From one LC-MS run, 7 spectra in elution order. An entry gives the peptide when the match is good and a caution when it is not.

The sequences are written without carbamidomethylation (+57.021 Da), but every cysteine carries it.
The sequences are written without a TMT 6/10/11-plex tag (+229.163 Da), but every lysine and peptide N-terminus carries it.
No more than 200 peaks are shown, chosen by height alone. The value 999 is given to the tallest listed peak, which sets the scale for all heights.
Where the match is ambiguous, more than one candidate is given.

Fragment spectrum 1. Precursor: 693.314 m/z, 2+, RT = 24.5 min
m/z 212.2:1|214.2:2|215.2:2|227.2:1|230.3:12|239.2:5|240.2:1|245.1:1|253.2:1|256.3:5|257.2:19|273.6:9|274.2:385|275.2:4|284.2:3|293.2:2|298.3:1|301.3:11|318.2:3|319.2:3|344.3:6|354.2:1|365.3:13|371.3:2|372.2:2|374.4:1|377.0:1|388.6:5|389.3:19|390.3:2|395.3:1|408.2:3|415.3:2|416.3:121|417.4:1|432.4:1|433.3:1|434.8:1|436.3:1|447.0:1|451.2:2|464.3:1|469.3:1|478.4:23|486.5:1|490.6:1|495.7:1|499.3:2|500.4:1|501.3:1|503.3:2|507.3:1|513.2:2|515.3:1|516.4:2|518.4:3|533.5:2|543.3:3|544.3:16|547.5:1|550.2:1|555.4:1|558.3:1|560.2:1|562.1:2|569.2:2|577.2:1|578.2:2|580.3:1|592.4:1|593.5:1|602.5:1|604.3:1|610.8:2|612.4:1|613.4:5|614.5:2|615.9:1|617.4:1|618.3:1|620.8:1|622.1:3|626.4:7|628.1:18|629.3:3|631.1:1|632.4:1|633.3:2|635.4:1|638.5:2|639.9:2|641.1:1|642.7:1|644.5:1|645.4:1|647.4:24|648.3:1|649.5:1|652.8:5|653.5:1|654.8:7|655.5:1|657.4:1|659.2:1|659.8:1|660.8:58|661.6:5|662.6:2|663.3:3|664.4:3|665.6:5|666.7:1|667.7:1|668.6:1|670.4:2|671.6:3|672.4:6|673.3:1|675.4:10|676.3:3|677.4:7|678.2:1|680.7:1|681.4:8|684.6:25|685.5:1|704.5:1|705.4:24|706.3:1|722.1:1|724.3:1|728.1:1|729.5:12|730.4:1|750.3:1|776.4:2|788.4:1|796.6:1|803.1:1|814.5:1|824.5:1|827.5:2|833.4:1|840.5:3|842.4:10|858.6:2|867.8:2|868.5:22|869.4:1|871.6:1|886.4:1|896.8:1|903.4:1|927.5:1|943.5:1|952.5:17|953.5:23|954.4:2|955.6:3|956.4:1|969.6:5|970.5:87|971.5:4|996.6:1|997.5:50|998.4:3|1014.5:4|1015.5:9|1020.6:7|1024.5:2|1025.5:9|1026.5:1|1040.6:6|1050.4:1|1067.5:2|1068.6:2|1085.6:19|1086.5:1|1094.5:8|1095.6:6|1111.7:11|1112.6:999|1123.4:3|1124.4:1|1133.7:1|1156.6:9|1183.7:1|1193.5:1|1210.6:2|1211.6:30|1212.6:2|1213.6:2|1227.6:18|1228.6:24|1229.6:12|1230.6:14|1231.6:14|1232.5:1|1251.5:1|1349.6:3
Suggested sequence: ADQ(deam)CYEDVR (good)
Calculated monoisotopic mass: 1384.6132 Da
Neutral mass: 1384.613 Da
Fragment matches:
mz,ion
274.2,y2 +VR
970.5,y7
416.3,b2 +AD
705.4,b4 +Q(deam)C
868.5,b5 +Y
997.5,b6 +E
1112.6,b7 +D
1211.6,b8 +V
953.5,y7-NH3
684.6,precursor-H2O 2+
417.4,b2 13C
706.3,b4 13C
869.4,b5 13C
954.4,y7-NH3 13C
971.5,y7 13C
998.4,b6 13C
1212.6,b8 13C

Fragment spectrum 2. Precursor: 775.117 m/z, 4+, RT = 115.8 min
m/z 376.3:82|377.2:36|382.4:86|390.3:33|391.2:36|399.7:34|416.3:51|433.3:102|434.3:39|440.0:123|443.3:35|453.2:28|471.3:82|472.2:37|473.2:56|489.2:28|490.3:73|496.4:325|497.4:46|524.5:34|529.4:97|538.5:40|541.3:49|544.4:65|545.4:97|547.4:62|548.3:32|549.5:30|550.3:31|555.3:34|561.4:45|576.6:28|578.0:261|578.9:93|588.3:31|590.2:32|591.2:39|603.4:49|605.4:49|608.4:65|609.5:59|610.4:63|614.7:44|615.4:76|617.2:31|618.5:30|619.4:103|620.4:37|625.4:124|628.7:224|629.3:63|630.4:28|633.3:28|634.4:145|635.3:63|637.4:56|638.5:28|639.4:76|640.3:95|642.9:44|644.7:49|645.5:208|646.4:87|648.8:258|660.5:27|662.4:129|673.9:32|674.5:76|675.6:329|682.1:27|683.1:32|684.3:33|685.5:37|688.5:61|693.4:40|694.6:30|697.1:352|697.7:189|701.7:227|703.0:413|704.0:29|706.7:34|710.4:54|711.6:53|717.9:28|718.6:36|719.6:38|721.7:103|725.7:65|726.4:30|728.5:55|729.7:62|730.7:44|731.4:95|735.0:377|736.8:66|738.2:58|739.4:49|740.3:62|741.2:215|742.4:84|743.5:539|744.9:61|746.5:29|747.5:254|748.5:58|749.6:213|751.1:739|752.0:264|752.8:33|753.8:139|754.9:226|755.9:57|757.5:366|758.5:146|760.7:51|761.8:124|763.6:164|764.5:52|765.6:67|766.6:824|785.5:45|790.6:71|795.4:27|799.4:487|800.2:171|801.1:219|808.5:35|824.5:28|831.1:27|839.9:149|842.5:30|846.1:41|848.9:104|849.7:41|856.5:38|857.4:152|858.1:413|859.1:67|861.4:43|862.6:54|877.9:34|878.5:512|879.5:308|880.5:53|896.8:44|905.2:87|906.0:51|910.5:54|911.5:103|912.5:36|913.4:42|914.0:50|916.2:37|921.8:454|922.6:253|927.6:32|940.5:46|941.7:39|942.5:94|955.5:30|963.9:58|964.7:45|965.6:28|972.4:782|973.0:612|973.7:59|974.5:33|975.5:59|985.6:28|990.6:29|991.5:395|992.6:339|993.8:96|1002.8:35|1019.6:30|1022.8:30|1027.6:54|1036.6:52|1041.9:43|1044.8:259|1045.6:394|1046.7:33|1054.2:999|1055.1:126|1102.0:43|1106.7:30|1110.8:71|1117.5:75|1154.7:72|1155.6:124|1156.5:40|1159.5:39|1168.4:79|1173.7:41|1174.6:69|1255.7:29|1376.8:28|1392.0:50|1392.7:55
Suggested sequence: GPSYEDLYTQNVVINM(ox)DDQEDLHR at M+1 (tentative); GPSYEDLYTQN(deam)VVINM(ox)DDQEDLHR (speculative); GPSYEDLYTQNVVIN(deam)M(ox)DDQEDLHR (speculative); GPSYEDLYTQ(deam)NVVINM(ox)DDQEDLHR (speculative)
Either deamidation, or the instrument picked a heavier isotope.
Neutral mass: 3096.439 Da (M+1 peak)
Fragment matches for the first candidate:
mz,ion
751.1,y12 2+
857.4,y14 2+ +NV
921.8,y15 2+ +Q
972.4,y16 2+ +T
703.0,y17 3+ +Y
471.3,b3 +GPS
634.4,b4 +Y
878.5,b6 +ED
991.5,b7 +L
1255.7,b9 +YT
799.4,b12 2+ +QNV
905.2,b14 2+ or y22 3+
635.3,b4 13C
879.5,b6 13C

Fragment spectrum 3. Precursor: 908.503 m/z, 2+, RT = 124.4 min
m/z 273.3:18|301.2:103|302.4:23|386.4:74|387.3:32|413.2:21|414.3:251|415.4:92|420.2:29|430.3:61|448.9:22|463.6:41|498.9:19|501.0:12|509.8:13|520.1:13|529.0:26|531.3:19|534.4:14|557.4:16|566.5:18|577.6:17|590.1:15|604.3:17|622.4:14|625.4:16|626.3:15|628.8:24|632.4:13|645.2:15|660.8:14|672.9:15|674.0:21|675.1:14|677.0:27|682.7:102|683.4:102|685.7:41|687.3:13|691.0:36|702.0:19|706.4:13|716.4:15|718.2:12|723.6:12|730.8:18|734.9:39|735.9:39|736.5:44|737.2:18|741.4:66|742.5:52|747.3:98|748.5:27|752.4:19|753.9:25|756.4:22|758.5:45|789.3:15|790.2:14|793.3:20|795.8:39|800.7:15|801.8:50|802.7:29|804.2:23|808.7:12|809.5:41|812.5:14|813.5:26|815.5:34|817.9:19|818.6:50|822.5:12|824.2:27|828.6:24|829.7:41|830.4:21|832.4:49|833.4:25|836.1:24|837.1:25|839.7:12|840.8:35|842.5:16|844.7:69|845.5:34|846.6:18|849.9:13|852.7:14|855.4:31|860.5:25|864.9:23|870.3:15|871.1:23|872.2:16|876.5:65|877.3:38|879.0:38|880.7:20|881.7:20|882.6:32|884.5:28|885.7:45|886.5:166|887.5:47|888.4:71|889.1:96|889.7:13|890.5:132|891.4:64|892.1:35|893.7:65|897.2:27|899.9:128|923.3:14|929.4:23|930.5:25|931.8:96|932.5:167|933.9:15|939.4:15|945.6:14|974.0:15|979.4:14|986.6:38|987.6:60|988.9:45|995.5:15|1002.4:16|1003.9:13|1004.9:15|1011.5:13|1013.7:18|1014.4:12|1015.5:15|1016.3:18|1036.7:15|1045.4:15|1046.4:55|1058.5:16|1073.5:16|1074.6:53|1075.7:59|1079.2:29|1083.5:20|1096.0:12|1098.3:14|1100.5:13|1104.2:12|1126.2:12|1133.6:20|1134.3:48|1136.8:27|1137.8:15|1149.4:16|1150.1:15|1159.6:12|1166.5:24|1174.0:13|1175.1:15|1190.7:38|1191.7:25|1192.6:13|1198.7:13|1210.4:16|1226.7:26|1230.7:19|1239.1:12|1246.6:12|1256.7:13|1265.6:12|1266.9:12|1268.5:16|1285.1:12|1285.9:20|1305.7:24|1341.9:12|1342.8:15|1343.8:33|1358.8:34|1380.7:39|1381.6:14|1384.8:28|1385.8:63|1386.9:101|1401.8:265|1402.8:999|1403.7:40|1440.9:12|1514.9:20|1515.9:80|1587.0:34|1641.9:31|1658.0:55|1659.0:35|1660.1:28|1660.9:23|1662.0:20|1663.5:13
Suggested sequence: AIPN(deam)GFGTSPLTPSAR (tentative); AIPNGFGTSPLTPSAR at M+1 (speculative)
Either deamidation, or the instrument picked a heavier isotope.
Neutral mass: 1814.991 Da
Fragment matches for the first candidate:
mz,ion
430.3,y4
741.4,y7 +PLT
828.6,y8 +S
986.6,y10 +GT
1190.7,y12 +GF
1305.7,y13 +N(deam)
1402.8,y14 +P
1515.9,y15 +I
758.5,y15 2+
301.2,b1 +A
414.3,b2 +I
683.4,b5 +PN(deam)G
1075.7,b9
1285.9,b11 +PL
1386.9,b12 +T
1641.9,b15 +PSA
413.2,y4-NH3
1384.8,y14-H2O
813.5,b6-NH3
386.4,a2
1358.8,a12
899.9,precursor-H2O 2+
415.4,b2 13C
1191.7,y12 13C
1403.7,y14 13C

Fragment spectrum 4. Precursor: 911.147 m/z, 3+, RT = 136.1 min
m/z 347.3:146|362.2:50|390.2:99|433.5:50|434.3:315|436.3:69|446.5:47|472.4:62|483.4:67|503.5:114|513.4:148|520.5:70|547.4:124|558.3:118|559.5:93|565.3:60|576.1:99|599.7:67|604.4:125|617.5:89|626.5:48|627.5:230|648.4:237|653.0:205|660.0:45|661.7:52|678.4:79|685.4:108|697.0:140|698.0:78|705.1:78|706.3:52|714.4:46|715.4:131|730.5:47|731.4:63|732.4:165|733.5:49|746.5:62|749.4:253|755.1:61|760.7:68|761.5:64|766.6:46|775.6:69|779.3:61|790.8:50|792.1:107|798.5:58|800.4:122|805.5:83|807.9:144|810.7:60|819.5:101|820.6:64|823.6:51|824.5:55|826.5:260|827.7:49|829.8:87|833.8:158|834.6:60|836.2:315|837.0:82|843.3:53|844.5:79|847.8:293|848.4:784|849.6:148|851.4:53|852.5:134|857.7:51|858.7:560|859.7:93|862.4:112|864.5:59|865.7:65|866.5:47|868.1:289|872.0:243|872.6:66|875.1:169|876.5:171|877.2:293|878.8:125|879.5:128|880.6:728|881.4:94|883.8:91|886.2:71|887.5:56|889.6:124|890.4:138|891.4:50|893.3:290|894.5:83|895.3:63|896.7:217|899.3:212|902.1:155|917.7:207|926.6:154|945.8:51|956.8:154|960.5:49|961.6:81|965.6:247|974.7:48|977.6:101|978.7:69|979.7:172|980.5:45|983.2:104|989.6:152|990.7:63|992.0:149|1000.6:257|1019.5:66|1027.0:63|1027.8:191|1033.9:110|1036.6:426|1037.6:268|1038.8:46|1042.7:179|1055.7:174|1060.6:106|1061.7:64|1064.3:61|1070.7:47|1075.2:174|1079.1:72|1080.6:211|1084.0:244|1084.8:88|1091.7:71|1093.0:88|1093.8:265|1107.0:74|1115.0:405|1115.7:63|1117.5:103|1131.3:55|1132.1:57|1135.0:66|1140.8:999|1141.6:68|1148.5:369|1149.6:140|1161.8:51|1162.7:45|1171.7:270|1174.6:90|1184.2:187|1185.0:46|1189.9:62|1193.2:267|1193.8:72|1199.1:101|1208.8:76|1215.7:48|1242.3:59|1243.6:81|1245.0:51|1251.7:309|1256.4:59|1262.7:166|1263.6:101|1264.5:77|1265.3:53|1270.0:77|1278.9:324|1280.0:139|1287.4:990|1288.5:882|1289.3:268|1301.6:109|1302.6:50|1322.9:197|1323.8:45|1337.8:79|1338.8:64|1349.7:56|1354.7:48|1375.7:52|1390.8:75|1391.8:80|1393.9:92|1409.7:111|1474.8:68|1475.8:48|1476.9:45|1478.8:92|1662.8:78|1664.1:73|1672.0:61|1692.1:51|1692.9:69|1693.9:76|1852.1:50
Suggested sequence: GLINPQLQGTASNQTVMTTISN(deam)GR (good)
Calculated monoisotopic mass: 2730.4173 Da
Neutral mass: 2730.419 Da
Fragment matches:
mz,ion
347.3,y3 +N(deam)GR
434.3,y4 +S
547.4,y5 +I
648.4,y6 +T
749.4,y7 +T
880.6,y8 +M
979.7,y9 +V
1080.6,y10 +T
1208.8,y11 +Q
513.4,b3 +GLI
627.5,b4 +N
852.5,b6 +PQ
965.6,b7 +L
1093.8,b8 +Q
1251.7,b10 +GT
1322.9,b11 +A
826.5,b14 2+ +SNQ
877.2,b15 2+ +T
1852.1,b16 +V
926.6,b16 2+
992.0,b17 2+ +M
1042.7,b18 2+ +T
1193.2,b21 2+ +TIS
1278.9,b23 2+ +N(deam)G
731.4,y7-H2O
862.4,y8-H2O
961.6,y9-H2O
917.7,b16-H2O 2+
983.2,b17-H2O 2+
1140.8,b20-H2O 2+
1409.7,y13 or b12
881.4,y8 13C
980.5,y9 13C
1323.8,b11 13C

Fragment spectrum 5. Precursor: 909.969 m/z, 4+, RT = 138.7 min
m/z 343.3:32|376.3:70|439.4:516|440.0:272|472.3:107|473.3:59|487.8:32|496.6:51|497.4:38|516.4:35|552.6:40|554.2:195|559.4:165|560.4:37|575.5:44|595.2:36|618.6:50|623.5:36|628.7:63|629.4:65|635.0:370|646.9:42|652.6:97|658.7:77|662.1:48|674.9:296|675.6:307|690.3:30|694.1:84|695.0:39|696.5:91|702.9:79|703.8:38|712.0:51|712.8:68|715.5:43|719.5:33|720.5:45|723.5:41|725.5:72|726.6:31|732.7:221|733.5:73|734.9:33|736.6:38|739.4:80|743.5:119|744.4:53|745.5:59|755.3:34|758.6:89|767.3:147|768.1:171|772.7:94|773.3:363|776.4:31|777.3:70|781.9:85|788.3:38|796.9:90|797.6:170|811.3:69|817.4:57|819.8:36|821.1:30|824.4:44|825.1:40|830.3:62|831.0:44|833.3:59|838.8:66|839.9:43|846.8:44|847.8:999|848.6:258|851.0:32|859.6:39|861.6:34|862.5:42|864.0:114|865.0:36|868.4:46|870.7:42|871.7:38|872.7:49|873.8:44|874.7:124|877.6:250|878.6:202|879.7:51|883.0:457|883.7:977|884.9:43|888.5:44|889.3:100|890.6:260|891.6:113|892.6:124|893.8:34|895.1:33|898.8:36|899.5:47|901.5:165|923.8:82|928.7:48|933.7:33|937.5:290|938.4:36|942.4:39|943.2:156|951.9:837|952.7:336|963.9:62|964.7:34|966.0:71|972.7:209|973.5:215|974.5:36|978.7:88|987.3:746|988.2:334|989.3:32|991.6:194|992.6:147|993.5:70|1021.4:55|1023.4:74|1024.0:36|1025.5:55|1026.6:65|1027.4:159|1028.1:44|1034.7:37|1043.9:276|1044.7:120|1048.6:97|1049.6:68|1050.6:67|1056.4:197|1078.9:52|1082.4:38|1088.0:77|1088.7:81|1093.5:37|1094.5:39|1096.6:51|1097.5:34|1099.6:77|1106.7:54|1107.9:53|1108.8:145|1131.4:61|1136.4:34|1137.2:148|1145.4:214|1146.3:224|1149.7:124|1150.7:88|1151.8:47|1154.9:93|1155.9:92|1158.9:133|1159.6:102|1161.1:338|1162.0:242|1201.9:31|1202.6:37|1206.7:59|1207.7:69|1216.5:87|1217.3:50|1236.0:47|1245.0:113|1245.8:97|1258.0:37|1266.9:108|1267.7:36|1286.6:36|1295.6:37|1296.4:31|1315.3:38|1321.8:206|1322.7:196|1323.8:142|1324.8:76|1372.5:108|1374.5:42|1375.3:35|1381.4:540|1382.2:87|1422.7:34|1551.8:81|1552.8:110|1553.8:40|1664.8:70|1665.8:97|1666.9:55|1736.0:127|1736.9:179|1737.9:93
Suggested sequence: LESPSFTGTGDTEIAHATEDLENN(deam)GSKK (firm)
Calculated monoisotopic mass: 3635.8411 Da
Neutral mass: 3635.847 Da
Fragment matches:
mz,ion
376.3,y1 +K
877.6,y4 +GSK
439.4,y4 2+
1106.7,y6 +NN(deam)
674.9,y8 2+ +LE
732.7,y9 2+ +D
796.9,y10 2+ +E
847.8,y11 2+ +T
951.9,y13 2+ +HA
987.3,y14 2+ +A
1043.9,y15 2+ +I
1158.9,y17 2+ +TE
1216.5,y18 2+ +D
1245.0,y19 2+ +G
864.0,y20 3+ +T
343.3,b1 +L
472.3,b2 +E
559.4,b3 +S
743.5,b5 +PS
890.6,b6 +F
991.6,b7 +T
1048.6,b8 +G
1149.7,b9 +T
1206.7,b10 +G
1321.8,b11 +D
1422.7,b12 +T
1551.8,b13 +E
1664.8,b14 +I
1736.0,b15 +A
972.7,b17 2+ +HA
1145.4,b20 2+ +TED
1088.7,y6-H2O
973.5,b7-H2O
883.0,y21 3+ or y12 2+
560.4,b3 13C
744.4,b5 13C
891.6,b6 13C
974.5,b7-H2O 13C
1049.6,b8 13C
1150.7,b9 13C
1322.7,b11 13C

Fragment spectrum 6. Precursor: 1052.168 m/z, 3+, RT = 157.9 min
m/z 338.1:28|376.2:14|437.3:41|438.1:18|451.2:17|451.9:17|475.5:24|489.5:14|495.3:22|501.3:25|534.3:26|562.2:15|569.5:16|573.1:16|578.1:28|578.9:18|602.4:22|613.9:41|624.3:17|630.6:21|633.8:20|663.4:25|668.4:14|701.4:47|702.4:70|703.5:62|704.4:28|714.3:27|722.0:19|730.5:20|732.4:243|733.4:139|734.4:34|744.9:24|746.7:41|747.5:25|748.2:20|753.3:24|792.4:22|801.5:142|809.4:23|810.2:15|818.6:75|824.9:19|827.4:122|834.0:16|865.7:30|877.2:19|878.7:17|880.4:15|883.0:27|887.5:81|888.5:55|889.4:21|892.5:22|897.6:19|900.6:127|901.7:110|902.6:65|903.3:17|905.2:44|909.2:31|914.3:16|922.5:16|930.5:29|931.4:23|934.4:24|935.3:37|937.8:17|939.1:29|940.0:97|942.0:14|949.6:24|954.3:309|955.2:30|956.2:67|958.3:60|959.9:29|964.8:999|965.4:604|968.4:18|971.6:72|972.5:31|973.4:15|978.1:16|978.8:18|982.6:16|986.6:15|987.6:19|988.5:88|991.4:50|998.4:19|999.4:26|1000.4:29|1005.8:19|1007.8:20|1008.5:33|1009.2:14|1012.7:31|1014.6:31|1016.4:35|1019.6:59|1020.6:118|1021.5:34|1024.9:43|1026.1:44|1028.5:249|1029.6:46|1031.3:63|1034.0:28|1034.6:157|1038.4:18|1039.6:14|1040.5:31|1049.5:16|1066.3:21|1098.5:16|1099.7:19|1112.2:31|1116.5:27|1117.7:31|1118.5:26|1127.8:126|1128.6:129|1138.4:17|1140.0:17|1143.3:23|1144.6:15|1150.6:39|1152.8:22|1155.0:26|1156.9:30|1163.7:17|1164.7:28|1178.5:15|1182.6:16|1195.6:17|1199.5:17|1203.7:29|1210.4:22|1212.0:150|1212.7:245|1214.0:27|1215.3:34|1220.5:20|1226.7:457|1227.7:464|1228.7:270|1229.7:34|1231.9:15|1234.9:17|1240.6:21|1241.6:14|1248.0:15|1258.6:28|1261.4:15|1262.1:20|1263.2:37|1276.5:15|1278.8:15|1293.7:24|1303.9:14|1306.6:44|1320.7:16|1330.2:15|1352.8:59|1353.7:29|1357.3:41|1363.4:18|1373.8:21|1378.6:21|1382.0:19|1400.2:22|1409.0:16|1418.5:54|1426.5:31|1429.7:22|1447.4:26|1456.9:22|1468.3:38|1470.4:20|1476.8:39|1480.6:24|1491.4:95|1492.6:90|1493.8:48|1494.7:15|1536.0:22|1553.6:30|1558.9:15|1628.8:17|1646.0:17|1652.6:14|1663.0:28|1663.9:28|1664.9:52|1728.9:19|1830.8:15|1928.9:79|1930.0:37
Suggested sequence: M(ox)GQAVPAPTGAPPGGQ(deam)PDYSAAWAEYYR (tentative)
Neutral mass: 3153.482 Da
Fragment matches:
mz,ion
501.3,y3 +YYR
701.4,y5 +AE
887.5,y6 +W
1116.5,y9 +SAA
1928.9,y17
964.8,y17 2+
1127.8,y21 2+
1212.0,y23 2+ +PA
732.4,b5
900.6,b7 +PA
1226.7,b11
1227.7,b23 2+
801.5,a6
733.4,b5 13C
888.5,y6 13C
1930.0,y17 13C

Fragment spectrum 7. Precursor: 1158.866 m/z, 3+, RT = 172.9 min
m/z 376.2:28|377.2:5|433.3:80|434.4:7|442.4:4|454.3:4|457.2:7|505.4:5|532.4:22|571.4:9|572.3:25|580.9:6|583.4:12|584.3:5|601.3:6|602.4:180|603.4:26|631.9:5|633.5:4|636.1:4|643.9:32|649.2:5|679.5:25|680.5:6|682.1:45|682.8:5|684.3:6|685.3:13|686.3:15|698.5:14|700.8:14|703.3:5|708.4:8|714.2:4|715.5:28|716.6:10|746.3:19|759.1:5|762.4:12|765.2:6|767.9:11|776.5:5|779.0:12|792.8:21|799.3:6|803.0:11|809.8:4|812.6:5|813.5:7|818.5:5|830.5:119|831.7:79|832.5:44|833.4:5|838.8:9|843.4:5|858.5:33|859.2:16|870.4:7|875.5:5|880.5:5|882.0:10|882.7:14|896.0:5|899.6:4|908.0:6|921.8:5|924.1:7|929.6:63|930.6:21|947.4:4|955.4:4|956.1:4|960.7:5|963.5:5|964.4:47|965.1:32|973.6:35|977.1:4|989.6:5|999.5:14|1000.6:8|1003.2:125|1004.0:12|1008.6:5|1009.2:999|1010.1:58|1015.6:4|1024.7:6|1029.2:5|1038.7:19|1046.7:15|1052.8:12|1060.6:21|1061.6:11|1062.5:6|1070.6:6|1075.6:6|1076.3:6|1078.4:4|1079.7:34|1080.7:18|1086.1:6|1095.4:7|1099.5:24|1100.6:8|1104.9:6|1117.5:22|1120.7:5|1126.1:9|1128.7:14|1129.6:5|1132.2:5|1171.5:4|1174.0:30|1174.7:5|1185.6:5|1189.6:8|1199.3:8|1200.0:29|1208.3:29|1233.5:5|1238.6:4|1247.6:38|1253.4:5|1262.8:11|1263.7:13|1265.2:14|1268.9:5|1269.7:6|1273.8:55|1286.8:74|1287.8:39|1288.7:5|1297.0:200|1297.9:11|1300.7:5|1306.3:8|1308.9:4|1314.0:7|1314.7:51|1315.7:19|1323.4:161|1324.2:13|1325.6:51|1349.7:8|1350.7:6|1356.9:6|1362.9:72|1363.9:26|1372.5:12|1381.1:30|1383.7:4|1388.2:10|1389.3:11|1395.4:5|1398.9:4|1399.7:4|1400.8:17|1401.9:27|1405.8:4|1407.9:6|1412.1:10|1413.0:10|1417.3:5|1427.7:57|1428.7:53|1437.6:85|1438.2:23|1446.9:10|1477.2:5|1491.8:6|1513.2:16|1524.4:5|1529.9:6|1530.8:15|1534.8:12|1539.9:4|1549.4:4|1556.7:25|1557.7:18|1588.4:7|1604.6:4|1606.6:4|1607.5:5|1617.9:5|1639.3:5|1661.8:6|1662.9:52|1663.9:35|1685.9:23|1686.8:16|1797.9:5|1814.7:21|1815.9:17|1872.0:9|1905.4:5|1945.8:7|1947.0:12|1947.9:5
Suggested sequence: AGPGADN(deam)GEEGEIEEEMENPEMVDLPEK (good)
Calculated monoisotopic mass: 3473.5744 Da
Neutral mass: 3473.576 Da
Fragment matches:
mz,ion
376.2,y1 +K
602.4,y3 +PE
715.5,y4 +L
830.5,y5 +D
929.6,y6 +V
1060.6,y7 +M
1286.8,y9 +PE
643.9,y9 2+
1174.0,y18 2+
1427.7,b13
1556.7,b14 +E
1685.9,b15 +E
1814.7,b16 +E
973.6,b17 2+ +M
964.4,b17-H2O 2+
1323.4,b23 2+ or y21-NH3 2+
1437.6,b25 2+ or y23-H2O 2+
377.2,y1 13C
603.4,y3 13C
716.6,y4 13C
930.6,y6 13C
1061.6,y7 13C
1287.8,y9 13C
1428.7,b13 13C
1557.7,b14 13C
1686.8,b15 13C
1815.9,b16 13C

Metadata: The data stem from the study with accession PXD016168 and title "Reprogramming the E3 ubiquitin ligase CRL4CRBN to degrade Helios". Organism(s): Homo sapiens. The sample: run type: fraction series; strain: Jurkat; material: cells; health: T-cell acute lymphoblastic leukemia cell line; time: 4 hours; tmt channels: vehicle (DMSO) x3, ALV1 1 µM, ALV2 1 µM; fraction: 13. The sample was digested using trypsin. Instrument and fragmentation method: Orbitrap Fusion Lumos, CID. Fragments were measured at unit resolution, so match them within 0.5 m/z.